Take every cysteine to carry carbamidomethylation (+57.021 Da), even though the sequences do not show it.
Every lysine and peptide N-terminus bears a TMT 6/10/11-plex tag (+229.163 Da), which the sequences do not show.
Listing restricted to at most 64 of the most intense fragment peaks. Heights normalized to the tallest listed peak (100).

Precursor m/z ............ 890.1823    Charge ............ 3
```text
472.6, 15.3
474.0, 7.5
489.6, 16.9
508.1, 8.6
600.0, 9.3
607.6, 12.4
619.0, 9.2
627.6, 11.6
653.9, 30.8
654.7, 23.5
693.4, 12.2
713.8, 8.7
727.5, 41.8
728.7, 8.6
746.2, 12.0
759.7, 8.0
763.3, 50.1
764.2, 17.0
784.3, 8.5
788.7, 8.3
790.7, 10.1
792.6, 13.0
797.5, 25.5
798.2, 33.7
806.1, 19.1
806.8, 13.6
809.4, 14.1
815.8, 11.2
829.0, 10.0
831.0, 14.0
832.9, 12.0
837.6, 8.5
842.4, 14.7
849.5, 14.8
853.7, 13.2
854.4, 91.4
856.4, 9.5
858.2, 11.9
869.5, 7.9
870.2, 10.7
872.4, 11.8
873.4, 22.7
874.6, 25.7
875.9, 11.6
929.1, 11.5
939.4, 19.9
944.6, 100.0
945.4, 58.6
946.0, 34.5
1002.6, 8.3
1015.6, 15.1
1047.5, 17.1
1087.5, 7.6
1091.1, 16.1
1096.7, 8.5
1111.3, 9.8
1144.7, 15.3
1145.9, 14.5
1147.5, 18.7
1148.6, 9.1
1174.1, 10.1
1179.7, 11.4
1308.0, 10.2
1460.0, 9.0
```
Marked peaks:
- y8, 1144.7
- y12++, 746.2
- b8, 1015.6
- b11++ +YGA, 653.9
- b12++ +F, 727.5
- b13++ +A, 763.3
- b14++ +S, 806.8
- b20++, 1147.5
- b6-H2O, 869.5
- b14-H2O++, 797.5
- y6 or b7, 944.6
Candidate peptides: {"VLFLQGGAYGAFASIPMNLLK": "90%"}
Formula: C121[13C]8H204N26[15N]2O30S
Precursor mass error: +0.9 ppm
Bonds covered: 7 of 20
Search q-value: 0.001
Taxon: Paratrimastix pyriformis
Observed mass: 2667.525 Da
Residues whose order the peaks leave open: V1-A8, G10-A11, I15-L20

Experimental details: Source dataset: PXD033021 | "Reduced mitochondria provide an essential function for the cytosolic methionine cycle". This sample is of Paratrimastix pyriformis origin. enzyme=trypsin. The peptide ions were fragmented by CID; the mass spectrometer was Orbitrap Fusion. MS2 resolution: low (0.5 m/z tolerance).